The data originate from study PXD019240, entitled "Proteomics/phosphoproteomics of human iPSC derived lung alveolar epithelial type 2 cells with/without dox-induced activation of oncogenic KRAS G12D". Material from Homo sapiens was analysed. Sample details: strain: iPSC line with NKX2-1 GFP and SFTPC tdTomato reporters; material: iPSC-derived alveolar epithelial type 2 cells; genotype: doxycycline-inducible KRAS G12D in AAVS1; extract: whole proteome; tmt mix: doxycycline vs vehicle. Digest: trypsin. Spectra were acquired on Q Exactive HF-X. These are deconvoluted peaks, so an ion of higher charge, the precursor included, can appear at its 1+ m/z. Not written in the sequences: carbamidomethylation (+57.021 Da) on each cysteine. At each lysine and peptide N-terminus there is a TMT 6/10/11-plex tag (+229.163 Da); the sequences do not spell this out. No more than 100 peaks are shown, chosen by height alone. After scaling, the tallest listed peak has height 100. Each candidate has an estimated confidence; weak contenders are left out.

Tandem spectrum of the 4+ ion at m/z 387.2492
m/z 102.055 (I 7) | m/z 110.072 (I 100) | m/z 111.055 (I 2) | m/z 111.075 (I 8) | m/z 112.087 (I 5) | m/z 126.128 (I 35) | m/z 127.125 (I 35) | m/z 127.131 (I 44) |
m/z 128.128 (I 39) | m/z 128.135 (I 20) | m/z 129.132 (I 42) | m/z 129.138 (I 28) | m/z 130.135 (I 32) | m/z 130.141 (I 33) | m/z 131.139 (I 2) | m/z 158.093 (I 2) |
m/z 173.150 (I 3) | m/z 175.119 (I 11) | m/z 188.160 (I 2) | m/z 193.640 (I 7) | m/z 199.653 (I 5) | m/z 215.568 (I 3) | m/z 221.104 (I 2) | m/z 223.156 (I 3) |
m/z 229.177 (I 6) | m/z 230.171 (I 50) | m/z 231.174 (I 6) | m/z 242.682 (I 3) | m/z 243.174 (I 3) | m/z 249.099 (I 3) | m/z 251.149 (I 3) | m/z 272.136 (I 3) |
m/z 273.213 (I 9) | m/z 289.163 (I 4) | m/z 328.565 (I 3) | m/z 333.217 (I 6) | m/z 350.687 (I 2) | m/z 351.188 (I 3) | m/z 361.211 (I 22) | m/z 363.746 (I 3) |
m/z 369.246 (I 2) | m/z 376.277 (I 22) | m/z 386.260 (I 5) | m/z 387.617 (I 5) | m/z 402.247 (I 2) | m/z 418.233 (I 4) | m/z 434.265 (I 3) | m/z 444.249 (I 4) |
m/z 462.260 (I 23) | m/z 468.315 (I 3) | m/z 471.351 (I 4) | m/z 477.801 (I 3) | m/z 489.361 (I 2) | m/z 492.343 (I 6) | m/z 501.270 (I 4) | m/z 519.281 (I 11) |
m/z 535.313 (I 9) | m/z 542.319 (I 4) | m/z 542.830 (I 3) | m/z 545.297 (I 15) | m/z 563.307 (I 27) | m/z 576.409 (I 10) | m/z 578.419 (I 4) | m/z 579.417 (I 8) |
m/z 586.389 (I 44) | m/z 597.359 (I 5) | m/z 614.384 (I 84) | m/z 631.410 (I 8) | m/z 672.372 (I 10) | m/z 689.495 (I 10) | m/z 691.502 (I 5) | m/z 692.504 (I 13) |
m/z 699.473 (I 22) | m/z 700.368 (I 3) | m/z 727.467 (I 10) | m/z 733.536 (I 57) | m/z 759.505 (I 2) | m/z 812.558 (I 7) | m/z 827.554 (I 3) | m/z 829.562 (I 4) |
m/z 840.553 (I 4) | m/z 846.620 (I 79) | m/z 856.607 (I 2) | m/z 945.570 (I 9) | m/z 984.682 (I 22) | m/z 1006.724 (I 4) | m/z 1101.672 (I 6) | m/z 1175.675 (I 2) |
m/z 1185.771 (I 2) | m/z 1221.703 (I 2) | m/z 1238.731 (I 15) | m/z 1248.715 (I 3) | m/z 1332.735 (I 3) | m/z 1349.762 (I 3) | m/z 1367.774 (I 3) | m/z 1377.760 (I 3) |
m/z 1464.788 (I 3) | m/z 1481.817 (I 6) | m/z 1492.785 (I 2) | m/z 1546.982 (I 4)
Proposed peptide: MTTHLKK (99%)
Backbone bonds with an ion: 6 of 6
Source protein: Small ubiquitin-related modifier 1 (SUMO1, P63165)
Location: 40-46
Organism: Homo sapiens
Precursor neutral mass: 1544.968 Da
Order taken from the database: none
Assignments:
  376.277 y1
  733.536 y2
  846.620 y3
  492.343 y4 2+
  328.565 y4 3+
  1185.771 y6
  361.211 b1
  462.260 b2
  563.307 b3
  700.368 b4
  350.687 b4 2+
  444.249 b2-H2O
  545.297 b3-H2O
  333.217 a1
  434.265 a2
  535.313 a3
  672.372 a4
  223.156 int. HL-CO
  251.149 int. HL
  471.351 int. LK
  110.072 Imm-H
  230.171 tag ion
  126.128 reporter ion
  127.125 reporter ion
  127.131 reporter ion
  128.128 reporter ion
  128.135 reporter ion
  129.132 reporter ion
  129.138 reporter ion
  130.135 reporter ion
  130.141 reporter ion
  131.139 reporter ion
  111.075 Imm-H M+1
  231.174 tag ion M+1